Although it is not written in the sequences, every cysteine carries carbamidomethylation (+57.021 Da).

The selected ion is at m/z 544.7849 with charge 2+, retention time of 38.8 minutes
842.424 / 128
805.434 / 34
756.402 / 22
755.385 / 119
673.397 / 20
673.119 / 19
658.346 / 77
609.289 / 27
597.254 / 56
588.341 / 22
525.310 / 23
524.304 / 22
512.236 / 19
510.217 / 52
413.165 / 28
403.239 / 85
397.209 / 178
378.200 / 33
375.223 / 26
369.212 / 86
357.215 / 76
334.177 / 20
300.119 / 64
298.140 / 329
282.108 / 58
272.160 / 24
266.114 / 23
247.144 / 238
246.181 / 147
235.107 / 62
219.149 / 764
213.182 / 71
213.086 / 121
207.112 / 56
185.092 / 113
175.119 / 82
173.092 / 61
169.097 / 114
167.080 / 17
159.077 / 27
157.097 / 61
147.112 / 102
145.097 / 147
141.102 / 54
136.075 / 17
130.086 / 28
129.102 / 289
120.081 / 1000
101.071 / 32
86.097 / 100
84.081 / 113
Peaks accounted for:
147.11  y1+ +K
246.18  y2+ +V
375.22  y3+ +E
272.16  y5++ +PA
658.35  y6+ +D
378.20  y7++ +P
842.42  y8+ +S
247.14  b2+ +VF
334.18  b3+ +S
129.10  y1-H2O+
130.09  y1-NH3+
357.22  y3-H2O+
219.15  a2+
141.10  internal PA-CO
157.10  internal SP-CO
167.08  internal SP-H2O
169.10  internal PA
185.09  internal SP
207.11  internal FS-CO
213.09  internal PD
235.11  internal FS
282.11  internal SPD-H2O
298.14  internal PAE
300.12  internal SPD
397.21  internal PAEV
413.17  internal DPAE
510.22  internal PDPAE
609.29  internal PDPAEV
84.08  Imm-K-NH3
120.08  Imm-F
Peptide: VFSPDPAEVK - very strong, 99%
Modifications: none
Calculated mass: 1087.5550 Da
Precursor error: +0.2 ppm
Share of listed intensity explained: 80%
Bonds covered: 7 of 9
Protein: HpcH/HpaI aldolase (HYPDE_30183, N0BB05)
Residues: 288-297

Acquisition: The material is from Hyphomicrobium sp. MC8b. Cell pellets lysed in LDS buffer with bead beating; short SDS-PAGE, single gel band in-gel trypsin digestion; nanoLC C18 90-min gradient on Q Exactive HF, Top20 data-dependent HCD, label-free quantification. Sample conditions: strain: MC8b; material: cells; medium: mineral minimal medium; time: exponential phase; genome: PRJEB40967. Protease for the digest: trypsin. For these measurements the instrument was Q Exactive HF.